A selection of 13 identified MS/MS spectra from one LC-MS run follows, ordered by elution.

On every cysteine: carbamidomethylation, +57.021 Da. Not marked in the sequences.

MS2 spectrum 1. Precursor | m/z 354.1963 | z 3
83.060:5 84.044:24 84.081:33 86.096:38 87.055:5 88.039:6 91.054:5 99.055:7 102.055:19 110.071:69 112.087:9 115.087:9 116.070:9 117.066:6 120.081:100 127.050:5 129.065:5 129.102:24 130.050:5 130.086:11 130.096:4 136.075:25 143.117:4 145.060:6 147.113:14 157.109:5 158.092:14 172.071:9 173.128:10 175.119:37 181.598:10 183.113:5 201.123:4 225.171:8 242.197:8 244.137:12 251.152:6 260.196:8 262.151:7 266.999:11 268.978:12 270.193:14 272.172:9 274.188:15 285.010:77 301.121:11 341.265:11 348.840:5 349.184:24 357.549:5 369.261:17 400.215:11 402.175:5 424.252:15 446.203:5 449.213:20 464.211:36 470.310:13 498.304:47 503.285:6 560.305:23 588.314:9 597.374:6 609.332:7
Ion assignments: 175.12 is y1; 262.15 is y2; 349.18 is y3; 464.21 is y4; 270.19 is b2; 369.26 is b3; 498.30 is b4; 597.37 is b5; 157.11 is y1-H2O; 158.09 is y1-NH3; 446.20 is y4-H2O; 242.20 is a2; 341.27 is a3; 470.31 is a4; 84.04 is Imm-E-H2O; 86.10 is Imm-L/I; 88.04 is Imm-D; 102.06 is Imm-E; 112.09 is Imm-R-NH3
Top candidate: RLVEVDSSR [secure, 99%]
Error: -0.2 ppm; Explained intensity: 34%; Bond coverage: 7 of 8

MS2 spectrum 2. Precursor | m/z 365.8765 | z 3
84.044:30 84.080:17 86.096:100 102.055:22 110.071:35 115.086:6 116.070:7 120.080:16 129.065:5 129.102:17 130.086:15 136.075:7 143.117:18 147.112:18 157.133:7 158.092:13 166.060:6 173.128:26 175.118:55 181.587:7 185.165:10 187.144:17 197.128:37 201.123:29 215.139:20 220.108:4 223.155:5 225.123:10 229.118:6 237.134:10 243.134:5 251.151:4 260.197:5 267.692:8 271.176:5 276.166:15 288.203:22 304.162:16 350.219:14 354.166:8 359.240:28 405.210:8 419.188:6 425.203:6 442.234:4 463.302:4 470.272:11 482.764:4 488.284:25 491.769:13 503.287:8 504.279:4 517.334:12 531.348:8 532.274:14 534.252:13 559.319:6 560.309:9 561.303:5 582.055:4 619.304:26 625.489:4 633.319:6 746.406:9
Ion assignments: 175.12 is y1; 276.17 is y2; 405.21 is y3; 534.25 is y4; 633.32 is y5; 746.41 is y6; 442.23 is y7^2; 491.77 is y8^2; 350.22 is b3; 463.30 is b4; 158.09 is y1-NH3; 482.76 is y8-H2O^2; 185.17 is a2; 84.04 is Imm-E-H2O; 86.10 is Imm-L/I; 102.06 is Imm-E; 110.07 is Imm-H
Top candidate: IVHLVEETR [secure, 99%]
Error: -0.7 ppm; Explained intensity: 39%; Bond coverage: 8 of 8

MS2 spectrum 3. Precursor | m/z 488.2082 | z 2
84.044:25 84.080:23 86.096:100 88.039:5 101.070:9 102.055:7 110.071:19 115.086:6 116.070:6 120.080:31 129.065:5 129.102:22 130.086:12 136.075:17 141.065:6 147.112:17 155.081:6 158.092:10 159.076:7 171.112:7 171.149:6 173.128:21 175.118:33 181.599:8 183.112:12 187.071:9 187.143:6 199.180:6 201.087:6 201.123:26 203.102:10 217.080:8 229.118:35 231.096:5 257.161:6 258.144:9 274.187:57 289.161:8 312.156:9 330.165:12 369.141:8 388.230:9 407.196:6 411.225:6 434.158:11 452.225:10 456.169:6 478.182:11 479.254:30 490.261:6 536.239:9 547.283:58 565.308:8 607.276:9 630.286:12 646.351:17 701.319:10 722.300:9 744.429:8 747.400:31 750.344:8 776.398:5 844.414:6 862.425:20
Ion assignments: 147.11 is y1; 407.20 is y3; 536.24 is y4; 607.28 is y5; 722.30 is y6; 369.14 is b4; 129.10 is y1-H2O; 130.09 is y1-NH3; 258.14 is y2-H2O; 84.04 is a1; 155.08 is a2; 84.08 is Imm-K-NH3; 88.04 is Imm-D; 101.07 is Imm-Q; 102.06 is Imm-E
Top candidate: (-17.03)-QAADAEMEK [probable, 90%]
Error: +0.3 ppm; Explained intensity: 19%; Bond coverage: 5 of 8
Further peaks fit a co-eluting peptide: IDTVGTDVR, 2+, precursor 488.26. Ions: 175.12 is y1; 229.12 is b2; 274.19 is y2; 330.17 is b3; 490.26 is y4; 547.28 is y5; 646.35 is y6; 747.40 is y7; 862.43 is y8

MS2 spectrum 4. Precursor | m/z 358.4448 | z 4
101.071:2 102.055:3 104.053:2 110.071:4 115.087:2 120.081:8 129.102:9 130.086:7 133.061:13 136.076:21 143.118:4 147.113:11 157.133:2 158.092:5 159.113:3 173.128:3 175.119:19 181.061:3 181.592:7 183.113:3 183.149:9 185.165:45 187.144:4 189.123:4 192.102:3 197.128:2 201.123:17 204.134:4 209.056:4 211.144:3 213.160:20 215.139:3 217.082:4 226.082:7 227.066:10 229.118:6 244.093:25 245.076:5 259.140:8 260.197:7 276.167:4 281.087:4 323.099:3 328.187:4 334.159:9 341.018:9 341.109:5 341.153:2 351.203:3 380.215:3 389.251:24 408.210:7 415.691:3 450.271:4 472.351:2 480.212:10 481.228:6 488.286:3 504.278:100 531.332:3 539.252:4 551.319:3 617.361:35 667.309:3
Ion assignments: 147.11 is y1; 260.20 is y2; 472.35 is y4; 408.21 is b3; 539.25 is b4; 667.31 is b5; 334.16 is b5^2; 415.69 is b6^2; 480.21 is b7^2; 129.10 is y1-H2O; 130.09 is y1-NH3; 380.22 is a3; 101.07 is Imm-Q; 102.06 is Imm-E; 104.05 is Imm-M; 110.07 is Imm-H; 136.08 is Imm-Y
Top candidate: RNHMQYEIVIK [secure, 99%]
Error: +0.1 ppm; Explained intensity: 19%; Bond coverage: 7 of 10

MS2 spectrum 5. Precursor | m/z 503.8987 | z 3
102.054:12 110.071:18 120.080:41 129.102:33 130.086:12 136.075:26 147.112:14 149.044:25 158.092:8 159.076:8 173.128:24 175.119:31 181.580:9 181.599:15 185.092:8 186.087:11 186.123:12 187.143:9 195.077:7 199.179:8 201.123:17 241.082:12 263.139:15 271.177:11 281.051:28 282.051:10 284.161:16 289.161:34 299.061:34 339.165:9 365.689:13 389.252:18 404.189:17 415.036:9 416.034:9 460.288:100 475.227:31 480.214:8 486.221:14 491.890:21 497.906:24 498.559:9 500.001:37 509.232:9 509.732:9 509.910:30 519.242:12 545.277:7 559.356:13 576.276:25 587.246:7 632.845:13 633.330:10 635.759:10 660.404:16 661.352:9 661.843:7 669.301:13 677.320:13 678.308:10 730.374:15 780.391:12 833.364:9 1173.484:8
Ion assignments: 175.12 is y1; 289.16 is y2; 404.19 is y3; 475.23 is y4; 576.28 is y5; 677.32 is y6; 339.17 is y6^2; 833.36 is b7; 158.09 is y1-NH3; 271.18 is a3; 102.05 is Imm-E; 120.08 is Imm-F
Top candidate: LGQEFEETTADNR [secure, 99%]
Error: -0.0 ppm; Explained intensity: 22%; Bond coverage: 6 of 12

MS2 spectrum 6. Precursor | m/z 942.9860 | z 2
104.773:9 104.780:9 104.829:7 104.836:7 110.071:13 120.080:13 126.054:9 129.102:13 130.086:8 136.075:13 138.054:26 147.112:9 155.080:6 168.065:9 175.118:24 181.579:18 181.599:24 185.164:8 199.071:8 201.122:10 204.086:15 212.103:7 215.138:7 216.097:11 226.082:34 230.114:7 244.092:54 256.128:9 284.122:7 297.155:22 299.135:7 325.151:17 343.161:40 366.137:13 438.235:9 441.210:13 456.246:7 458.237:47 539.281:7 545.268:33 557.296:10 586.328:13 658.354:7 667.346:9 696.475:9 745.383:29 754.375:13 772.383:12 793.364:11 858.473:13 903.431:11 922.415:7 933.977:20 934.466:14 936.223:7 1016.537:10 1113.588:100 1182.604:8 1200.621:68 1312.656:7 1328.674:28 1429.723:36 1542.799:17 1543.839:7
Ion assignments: 175.12 is y1; 1328.67 is y11; 1429.72 is y12; 1542.80 is y13; 343.16 is b3; 456.25 is b4; 557.30 is b5; 1182.60 is y10-NH3; 325.15 is b3-H2O; 438.24 is b4-H2O; 539.28 is b5-H2O; 933.98 is precursor-H2O^2; 934.47 is precursor-NH3^2; 110.07 is Imm-H; 120.08 is Imm-F
Top candidate: NVEITEQLANGRHFTR [probable, 90%]
Error: -1.5 ppm; Explained intensity: 25%; Bond coverage: 4 of 15

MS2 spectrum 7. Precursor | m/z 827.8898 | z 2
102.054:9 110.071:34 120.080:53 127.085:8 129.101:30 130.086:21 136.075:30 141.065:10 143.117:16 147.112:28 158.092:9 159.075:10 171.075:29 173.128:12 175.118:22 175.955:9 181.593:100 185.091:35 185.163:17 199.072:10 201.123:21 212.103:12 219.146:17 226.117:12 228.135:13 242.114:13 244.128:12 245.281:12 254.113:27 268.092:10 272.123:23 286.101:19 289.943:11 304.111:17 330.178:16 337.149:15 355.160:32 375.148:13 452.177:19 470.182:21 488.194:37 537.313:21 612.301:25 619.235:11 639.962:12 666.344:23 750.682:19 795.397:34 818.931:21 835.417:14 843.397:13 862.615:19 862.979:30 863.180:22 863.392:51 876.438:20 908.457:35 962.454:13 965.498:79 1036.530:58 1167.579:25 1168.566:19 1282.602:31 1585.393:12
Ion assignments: 147.11 is y1; 537.31 is y4; 666.34 is y5; 795.40 is y6; 965.50 is y8; 1036.53 is y9; 1167.58 is y10; 1282.60 is y11; 185.09 is b2; 272.12 is b3; 488.19 is b5; 619.24 is b6; 129.10 is y1-H2O; 130.09 is y1-NH3; 254.11 is b3-H2O; 355.16 is b4-H2O; 470.18 is b5-H2O; 244.13 is a3; 286.10 is internal STD-H2O; 304.11 is internal STD; 375.15 is internal ASTD; 102.05 is Imm-E; 120.08 is Imm-F
Top candidate: (+42.01)-AASTDMAGLEESFRK [secure, 99%]
Error: -1.1 ppm; Explained intensity: 45%; Bond coverage: 10 of 14

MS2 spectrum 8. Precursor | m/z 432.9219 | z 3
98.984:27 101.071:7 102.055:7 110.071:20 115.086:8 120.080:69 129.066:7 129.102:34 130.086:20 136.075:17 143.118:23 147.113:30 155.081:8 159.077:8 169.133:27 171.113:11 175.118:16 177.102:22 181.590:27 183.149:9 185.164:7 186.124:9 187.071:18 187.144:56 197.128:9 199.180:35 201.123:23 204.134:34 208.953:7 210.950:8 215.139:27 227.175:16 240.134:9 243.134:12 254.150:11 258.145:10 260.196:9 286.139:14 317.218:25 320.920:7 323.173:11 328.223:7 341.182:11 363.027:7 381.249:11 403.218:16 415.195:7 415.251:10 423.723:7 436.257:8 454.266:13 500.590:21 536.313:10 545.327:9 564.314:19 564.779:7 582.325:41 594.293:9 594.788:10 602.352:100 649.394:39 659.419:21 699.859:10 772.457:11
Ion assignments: 147.11 is y1; 204.13 is y2; 317.22 is y3; 545.33 is y5; 602.35 is y6; 772.46 is y8; 197.13 is b2; 254.15 is b3; 341.18 is b4; 454.27 is b5; 582.33 is b7; 129.10 is y1-H2O; 130.09 is y1-NH3; 186.12 is y2-H2O; 323.17 is b4-H2O; 436.26 is b5-H2O; 564.31 is b7-H2O; 169.13 is a2; 240.13 is internal GSL-H2O; 258.15 is internal GSL; 286.14 is internal GEV; 102.06 is Imm-E
Top candidate: PVGSLAGIGEVLGK [probable, 90%]
Error: -0.8 ppm; Explained intensity: 40%; Bond coverage: 11 of 13

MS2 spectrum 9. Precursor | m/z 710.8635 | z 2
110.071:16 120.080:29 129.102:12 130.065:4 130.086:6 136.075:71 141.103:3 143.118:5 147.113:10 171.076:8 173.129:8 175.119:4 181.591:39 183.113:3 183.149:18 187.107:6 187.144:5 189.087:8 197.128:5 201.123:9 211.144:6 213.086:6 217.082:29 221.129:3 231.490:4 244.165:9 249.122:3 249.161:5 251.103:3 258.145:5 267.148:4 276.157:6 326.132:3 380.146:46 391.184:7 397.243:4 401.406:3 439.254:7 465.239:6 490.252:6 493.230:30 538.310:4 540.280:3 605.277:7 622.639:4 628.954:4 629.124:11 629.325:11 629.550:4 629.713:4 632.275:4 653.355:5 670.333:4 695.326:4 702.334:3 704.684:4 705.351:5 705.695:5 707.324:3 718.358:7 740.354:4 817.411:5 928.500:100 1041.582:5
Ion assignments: 147.11 is y1; 276.16 is y2; 391.18 is y3; 490.25 is y4; 605.28 is y5; 718.36 is y6; 928.50 is y8; 1041.58 is y9; 217.08 is b2; 380.15 is b3; 493.23 is b4; 129.10 is y1-H2O; 130.09 is y1-NH3; 258.15 is y2-H2O; 189.09 is a2; 183.15 is internal IP-CO; 211.14 is internal IP; 439.25 is internal PLLD; 653.36 is internal PLLDVD; 136.08 is Imm-Y
Top candidate: TDYIPLLDVDEK [secure, 99%]
Error: -0.6 ppm; Explained intensity: 58%; Bond coverage: 9 of 11

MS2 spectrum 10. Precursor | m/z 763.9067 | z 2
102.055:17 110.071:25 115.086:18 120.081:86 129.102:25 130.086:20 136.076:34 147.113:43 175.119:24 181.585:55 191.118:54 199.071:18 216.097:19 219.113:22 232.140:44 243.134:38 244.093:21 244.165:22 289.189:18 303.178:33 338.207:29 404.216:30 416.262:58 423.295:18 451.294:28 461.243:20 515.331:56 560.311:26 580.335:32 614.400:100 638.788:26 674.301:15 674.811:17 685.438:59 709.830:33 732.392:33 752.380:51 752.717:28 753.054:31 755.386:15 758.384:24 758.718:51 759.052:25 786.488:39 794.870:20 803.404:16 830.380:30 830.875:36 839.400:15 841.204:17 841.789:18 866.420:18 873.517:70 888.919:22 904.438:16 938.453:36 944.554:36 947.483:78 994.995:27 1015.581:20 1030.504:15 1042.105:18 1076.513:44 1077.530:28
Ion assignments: 147.11 is y1; 289.19 is y3; 404.22 is y4; 732.39 is y7; 947.48 is y9; 1076.51 is y10; 338.21 is b3; 451.29 is b4; 580.34 is b5; 129.10 is y1-H2O; 130.09 is y1-NH3; 423.30 is a4; 755.39 is precursor-NH3^2; 102.06 is Imm-E
Top candidate: (-17.03)-QLLLESQSQLDAAK [secure, 99%]
Error: +0.0 ppm; Explained intensity: 21%; Bond coverage: 7 of 13
Further peaks fit a co-eluting peptide: AFLEVNEEGSEAAASTAVVIAGR, 3+, precursor 764.39. Ions: 175.12 is y1; 219.11 is b2; 232.14 is y2; 303.18 is y3; 416.26 is y4; 461.24 is b4; 515.33 is y5; 560.31 is b5; 614.40 is y6; 685.44 is y7; 786.49 is y8; 873.52 is y9; 944.55 is y10

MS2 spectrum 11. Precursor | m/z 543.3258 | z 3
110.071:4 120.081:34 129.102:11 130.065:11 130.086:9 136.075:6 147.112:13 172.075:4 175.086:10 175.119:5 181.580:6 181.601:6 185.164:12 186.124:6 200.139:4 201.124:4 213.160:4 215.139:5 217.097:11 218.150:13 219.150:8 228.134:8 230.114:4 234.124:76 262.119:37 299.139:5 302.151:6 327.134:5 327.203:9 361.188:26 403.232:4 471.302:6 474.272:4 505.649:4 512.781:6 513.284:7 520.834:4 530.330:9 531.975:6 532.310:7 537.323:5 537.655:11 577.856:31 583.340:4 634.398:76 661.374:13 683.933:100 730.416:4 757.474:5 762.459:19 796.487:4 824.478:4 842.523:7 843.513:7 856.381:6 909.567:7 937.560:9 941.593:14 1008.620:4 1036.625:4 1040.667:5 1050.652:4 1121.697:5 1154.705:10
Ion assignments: 147.11 is y1; 218.15 is y2; 842.52 is y8; 941.59 is y9; 471.30 is y9^2; 1040.67 is y10; 520.83 is y10^2; 1154.71 is y11; 577.86 is y11^2; 634.40 is y12^2; 683.93 is y13^2; 757.47 is y14^2; 262.12 is b2; 361.19 is b3; 474.27 is b4; 129.10 is y1-H2O; 130.09 is y1-NH3; 200.14 is y2-H2O; 201.12 is y2-NH3; 234.12 is a2; 537.32 is precursor-H2O^3; 537.66 is precursor-NH3^3; 185.16 is internal VI-CO; 213.16 is internal VI; 228.13 is internal IN; 327.20 is internal VIN; 120.08 is Imm-F
Top candidate: NFVINVVNRLGAIAK [secure, 99%]
Error: -0.9 ppm; Explained intensity: 69%; Bond coverage: 9 of 14

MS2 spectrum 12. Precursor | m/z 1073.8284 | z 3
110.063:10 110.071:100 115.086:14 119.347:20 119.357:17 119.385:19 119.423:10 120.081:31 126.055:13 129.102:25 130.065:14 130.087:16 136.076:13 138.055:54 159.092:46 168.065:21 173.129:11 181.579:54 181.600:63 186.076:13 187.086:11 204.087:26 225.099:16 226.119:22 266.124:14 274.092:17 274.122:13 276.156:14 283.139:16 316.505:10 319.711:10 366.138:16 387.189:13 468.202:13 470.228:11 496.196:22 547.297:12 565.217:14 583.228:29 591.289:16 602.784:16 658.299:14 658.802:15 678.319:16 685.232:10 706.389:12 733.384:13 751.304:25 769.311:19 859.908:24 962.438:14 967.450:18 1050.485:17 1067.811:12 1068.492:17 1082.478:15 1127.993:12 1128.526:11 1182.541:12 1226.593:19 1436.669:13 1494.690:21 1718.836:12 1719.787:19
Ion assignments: 276.16 is y2; 591.29 is y4; 678.32 is y5; 967.45 is y8; 1082.48 is y9; 1436.67 is y13; 1718.84 is y16; 859.91 is y16^2; 496.20 is b4; 583.23 is b5; 769.31 is b6; 1050.49 is b9; 658.30 is b11^2; 129.10 is y1-H2O; 130.09 is y1-NH3; 387.19 is y3-H2O; 565.22 is b5-H2O; 751.30 is b6-H2O; 468.20 is a4; 1067.81 is precursor-H2O^3; 283.14 is internal PQG; 470.23 is internal PSAVD; 547.30 is internal PIAHQ; 733.38 is internal PIAHQW; 110.07 is Imm-H; 120.08 is Imm-F; 159.09 is Imm-W; 658.80 is b11^2 isotope
Top candidate: DGWHSWPIAHQWPQGPSAVDAAFSWEEK [probable, 90%]
Error: -0.0 ppm; Explained intensity: 47%; Bond coverage: 12 of 27

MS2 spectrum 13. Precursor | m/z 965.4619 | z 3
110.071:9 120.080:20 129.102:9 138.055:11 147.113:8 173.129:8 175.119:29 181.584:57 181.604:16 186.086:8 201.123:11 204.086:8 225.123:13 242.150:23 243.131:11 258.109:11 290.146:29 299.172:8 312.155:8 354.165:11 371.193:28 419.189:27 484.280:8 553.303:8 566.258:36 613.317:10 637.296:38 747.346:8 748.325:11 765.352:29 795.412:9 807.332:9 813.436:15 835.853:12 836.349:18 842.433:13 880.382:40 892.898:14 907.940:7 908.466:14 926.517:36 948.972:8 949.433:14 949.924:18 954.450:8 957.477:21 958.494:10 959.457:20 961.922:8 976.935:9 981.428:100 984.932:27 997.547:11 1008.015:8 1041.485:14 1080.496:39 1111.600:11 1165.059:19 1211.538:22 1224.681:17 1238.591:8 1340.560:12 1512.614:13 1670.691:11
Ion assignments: 175.12 is y1; 290.15 is y2; 419.19 is y3; 566.26 is y4; 637.30 is y5; 765.35 is y6; 880.38 is y7; 981.43 is y8; 1080.50 is y9; 1211.54 is y10; 1512.61 is y13; 807.33 is y14^2; 1670.69 is y15; 835.85 is y15^2; 984.93 is y18^2; 1041.49 is y19^2; 242.15 is b2; 371.19 is b3; 484.28 is b4; 613.32 is b5; 813.44 is b7; 926.52 is b8; 997.55 is b9; 1111.60 is b10; 1224.68 is b11; 747.35 is y6-H2O; 748.33 is y6-NH3; 225.12 is b2-NH3; 354.17 is b3-NH3; 959.46 is precursor-H2O^3; 173.13 is internal SL-CO; 186.09 is internal AN; 201.12 is internal SL; 258.11 is internal QE; 299.17 is internal IAN; 120.08 is Imm-F; 836.35 is y15^2 isotope
Top candidate: LQELESLIANLGTGDEMVTDQAFEDR [secure, 99%]
Error: -0.4 ppm; Explained intensity: 69%; Bond coverage: 21 of 25

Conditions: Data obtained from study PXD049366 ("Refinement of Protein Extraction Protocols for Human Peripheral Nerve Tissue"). The specimen is from Homo sapiens. Sample conditions: material: sural nerve tissue, fresh frozen; extract: RIPA buffer then 8 M urea, Bullet Blender; dose: 4700 µg tissue. Peptides were produced with trypsin as the protease. The fragmentation method was HCD, and the measurements were made on Orbitrap Eclipse.